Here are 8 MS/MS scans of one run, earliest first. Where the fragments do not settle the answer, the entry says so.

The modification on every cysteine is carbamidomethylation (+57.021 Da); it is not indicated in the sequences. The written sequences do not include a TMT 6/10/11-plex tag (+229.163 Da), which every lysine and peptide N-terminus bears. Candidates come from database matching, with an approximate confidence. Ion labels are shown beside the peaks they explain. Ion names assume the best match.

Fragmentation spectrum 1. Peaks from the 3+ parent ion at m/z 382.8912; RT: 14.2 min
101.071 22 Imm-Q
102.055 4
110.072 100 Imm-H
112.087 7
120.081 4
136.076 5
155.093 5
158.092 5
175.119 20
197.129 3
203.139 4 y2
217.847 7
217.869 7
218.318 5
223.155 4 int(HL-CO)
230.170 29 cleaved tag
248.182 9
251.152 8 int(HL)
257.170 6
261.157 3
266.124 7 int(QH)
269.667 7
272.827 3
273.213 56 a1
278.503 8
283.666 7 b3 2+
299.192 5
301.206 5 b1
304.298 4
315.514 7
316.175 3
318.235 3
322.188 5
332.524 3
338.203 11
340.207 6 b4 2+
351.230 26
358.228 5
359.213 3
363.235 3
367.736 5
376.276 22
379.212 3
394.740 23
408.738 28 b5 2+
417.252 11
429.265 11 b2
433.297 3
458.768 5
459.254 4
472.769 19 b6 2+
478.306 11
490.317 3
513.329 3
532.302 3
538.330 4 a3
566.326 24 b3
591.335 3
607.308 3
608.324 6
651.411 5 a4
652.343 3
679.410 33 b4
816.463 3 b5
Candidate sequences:
#1 AQHLHQLA, highly likely, 95%
Modifications: only the fixed ones
Neutral mass: 1145.652 Da

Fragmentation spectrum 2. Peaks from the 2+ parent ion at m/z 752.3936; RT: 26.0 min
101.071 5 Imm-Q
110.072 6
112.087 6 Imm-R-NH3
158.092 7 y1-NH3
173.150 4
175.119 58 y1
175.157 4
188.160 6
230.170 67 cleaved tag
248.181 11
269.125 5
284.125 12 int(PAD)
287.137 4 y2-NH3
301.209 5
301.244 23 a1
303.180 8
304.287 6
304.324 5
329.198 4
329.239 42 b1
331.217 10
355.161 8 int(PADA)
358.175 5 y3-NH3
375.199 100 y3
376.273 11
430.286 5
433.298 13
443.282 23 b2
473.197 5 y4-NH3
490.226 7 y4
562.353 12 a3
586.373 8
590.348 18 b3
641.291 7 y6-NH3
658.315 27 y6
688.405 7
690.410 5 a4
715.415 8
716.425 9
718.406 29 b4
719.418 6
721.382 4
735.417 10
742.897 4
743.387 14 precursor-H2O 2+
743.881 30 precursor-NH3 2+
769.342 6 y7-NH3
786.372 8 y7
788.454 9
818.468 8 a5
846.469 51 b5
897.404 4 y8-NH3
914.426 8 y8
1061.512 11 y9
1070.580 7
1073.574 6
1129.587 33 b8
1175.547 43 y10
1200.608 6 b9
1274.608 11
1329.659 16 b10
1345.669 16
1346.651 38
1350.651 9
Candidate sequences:
#1 VNFQQPADAER, almost certain, 99%
Modifications: only the fixed ones
Neutral mass: 1502.773 Da

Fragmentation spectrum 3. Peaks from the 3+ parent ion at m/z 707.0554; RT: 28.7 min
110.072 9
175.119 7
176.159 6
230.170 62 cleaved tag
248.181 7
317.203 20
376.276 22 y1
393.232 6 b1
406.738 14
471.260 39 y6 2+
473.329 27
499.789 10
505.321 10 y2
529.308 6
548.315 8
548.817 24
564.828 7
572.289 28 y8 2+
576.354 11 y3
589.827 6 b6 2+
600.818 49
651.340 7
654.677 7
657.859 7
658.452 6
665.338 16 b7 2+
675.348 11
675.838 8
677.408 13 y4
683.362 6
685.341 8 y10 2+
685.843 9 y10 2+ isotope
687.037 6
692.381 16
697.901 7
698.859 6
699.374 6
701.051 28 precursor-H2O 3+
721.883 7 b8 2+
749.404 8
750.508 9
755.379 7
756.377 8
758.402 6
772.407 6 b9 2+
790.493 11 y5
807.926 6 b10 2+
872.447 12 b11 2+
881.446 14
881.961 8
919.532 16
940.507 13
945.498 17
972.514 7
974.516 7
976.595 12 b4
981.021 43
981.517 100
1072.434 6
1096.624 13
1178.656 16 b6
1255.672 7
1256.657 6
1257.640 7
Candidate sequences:
#1 YKPESDELTAEK, carrying a sodium ion in place of a proton (+21.982 Da) at an undetermined site, highly likely, 90%
Neutral mass: 2118.144 Da

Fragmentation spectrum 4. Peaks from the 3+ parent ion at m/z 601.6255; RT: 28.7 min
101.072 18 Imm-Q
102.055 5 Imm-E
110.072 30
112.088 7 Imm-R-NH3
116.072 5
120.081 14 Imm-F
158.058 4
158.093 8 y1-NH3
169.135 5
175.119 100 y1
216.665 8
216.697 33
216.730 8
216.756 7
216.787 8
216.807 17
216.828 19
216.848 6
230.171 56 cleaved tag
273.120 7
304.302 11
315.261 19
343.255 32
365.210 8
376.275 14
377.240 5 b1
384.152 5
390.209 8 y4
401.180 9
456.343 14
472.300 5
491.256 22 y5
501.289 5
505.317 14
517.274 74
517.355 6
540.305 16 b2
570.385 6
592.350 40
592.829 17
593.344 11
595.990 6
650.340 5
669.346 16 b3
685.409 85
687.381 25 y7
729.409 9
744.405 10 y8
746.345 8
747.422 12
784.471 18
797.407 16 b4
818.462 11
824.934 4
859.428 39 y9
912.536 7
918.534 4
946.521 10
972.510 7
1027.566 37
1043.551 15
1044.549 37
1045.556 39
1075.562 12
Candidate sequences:
#1 FYEQM[+15.9949]N[+0.9840]GPVTAGSR, highly likely, 90%
Modifications: oxidation on M5 and deamidation on N6
Neutral mass: 1801.855 Da

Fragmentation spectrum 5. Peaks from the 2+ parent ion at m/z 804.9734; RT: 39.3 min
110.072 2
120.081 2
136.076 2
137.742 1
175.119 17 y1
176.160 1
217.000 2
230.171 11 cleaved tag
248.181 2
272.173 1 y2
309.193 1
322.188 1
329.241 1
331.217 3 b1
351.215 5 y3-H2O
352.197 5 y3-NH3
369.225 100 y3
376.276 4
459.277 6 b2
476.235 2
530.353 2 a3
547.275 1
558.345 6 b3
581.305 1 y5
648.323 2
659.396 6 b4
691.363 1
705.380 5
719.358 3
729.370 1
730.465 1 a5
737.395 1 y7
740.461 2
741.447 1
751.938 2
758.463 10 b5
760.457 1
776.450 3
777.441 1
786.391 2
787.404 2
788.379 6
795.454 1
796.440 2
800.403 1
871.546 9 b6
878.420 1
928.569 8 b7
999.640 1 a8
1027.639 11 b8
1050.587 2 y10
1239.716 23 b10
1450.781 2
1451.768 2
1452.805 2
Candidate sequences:
#1 TQVTVLGVPDPPR selected as M+1, almost certain, 99%
Modifications: only the fixed ones
Neutral mass: 1607.932 Da (M+1 peak)

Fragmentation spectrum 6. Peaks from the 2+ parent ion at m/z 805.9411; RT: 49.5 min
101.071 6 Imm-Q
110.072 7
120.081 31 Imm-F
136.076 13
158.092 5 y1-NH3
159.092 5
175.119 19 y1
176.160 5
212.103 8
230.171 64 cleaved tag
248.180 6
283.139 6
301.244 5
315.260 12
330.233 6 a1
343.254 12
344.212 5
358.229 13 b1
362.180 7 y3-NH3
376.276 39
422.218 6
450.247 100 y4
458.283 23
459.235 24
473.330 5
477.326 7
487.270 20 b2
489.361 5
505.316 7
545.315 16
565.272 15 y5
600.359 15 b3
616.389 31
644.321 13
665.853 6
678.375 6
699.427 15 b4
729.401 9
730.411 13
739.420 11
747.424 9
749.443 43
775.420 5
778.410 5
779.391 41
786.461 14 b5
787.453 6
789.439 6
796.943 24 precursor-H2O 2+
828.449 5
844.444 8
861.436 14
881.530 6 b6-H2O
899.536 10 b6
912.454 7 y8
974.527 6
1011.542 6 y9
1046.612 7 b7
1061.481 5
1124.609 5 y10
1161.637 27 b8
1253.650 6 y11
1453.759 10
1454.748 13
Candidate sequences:
#1 QEIVSLFN[+0.9840]AFGR, almost certain, 99%
Modifications: deamidation on N8
Neutral mass: 1609.868 Da

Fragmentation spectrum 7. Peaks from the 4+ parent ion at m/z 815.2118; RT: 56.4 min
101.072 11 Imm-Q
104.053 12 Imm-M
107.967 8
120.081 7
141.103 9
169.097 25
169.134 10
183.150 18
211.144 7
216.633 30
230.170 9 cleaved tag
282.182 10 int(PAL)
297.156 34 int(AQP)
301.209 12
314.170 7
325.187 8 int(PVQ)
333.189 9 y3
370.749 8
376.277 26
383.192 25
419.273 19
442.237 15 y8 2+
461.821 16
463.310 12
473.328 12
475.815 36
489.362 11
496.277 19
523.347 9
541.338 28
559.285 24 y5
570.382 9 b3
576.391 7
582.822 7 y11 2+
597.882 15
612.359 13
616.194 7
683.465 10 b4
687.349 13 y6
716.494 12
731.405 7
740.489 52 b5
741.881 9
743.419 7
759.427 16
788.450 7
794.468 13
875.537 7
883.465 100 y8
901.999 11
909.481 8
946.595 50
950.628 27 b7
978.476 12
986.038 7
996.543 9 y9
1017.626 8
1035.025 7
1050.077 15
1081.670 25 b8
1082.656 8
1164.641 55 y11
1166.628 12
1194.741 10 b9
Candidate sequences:
#1 IINLGPIMLISEEQP[+15.9949]AQPALPVQPEGTR selected as M+1, highly likely, 90%
Modifications: oxidation on P15
Neutral mass: 3256.818 Da (M+1 peak)

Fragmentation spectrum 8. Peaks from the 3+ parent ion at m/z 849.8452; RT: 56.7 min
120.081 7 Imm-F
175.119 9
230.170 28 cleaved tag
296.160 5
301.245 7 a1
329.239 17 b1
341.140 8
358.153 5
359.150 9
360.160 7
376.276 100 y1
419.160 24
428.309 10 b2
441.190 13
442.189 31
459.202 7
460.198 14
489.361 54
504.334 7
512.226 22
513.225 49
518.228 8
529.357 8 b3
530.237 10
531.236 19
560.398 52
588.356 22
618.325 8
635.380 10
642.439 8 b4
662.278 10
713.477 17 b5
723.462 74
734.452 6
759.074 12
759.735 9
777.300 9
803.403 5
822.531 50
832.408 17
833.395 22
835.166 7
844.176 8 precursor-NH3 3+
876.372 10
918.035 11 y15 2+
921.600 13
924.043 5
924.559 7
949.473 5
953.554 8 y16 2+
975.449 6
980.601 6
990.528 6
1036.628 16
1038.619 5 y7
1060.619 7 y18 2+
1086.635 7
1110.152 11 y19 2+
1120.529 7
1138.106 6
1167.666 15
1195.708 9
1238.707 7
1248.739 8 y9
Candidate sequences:
#1 VVTIAPGLFATPLLTTLPDK, carrying a sodium ion in place of a proton (+21.982 Da) at an undetermined site, about even, 40%
Neutral mass: 2546.514 Da

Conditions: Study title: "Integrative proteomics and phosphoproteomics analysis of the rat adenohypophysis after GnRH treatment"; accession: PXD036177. In terms of species, the sample is from Rattus norvegicus. Sample details: material: adenohypophysis; multiplexed conditions: negative control and GnRH (gonadorelin) treated. Cleavage enzyme: trypsin. For these measurements the instrument was Q Exactive HF and fragmentation was done by HCD.